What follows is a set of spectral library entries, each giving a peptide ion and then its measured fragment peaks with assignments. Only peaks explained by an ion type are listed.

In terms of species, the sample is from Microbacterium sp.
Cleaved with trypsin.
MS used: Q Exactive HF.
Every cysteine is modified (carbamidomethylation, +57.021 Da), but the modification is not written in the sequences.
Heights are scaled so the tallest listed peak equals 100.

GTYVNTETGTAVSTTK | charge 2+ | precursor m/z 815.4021
'136.08': 100 imm. Y; '141.07': 3 b2-18; '147.11': 3 y1; '214.12': 3 internal VN; '230.15': 3 y2-18; '235.14': 5 internal YV-28; '248.16': 5 y2; '263.14': 4 internal YV; '304.13': 57 b3-18; '322.14': 23 b3
'349.21': 4 y3; '436.24': 22 y4; '535.31': 4 y5; '764.41': 16 y8; '865.46': 23 y9; '994.50': 25 y10; '1077.53': 5 y11-18; '1095.55': 17 y11; '1191.60': 6 y12-18; '1192.56': 10 y12-17
'1209.60': 44 y12; '1308.68': 5 y13
Chance of being right: 99%

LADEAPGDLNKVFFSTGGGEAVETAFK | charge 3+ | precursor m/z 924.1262
'201.09': 31 internal EA; '226.12': 9 internal APG; '245.08': 56 internal DE; '270.11': 33 internal PGD; '295.14': 8 internal FF; '300.16': 40 b3; '316.11': 100 internal ADE; '365.22': 13 y3; '387.15': 51 internal ADEA; '401.20': 14 a4
'429.20': 37 b4; '466.27': 32 y4; '497.24': 13 internal PGDLN; '500.24': 14 b5; '595.31': 12 y5; '625.33': 30 internal PGDLNK; '694.38': 14 y6; '765.41': 16 y7; '951.48': 11 y9; '1008.50': 33 y10
'1065.52': 56 y11; '1166.57': 30 y12; '1253.60': 36 y13; '1400.66': 34 y14; '1547.73': 29 y15; '1548.74': 33 y15 13C; '1646.80': 12 y16
Chance of being right: 99%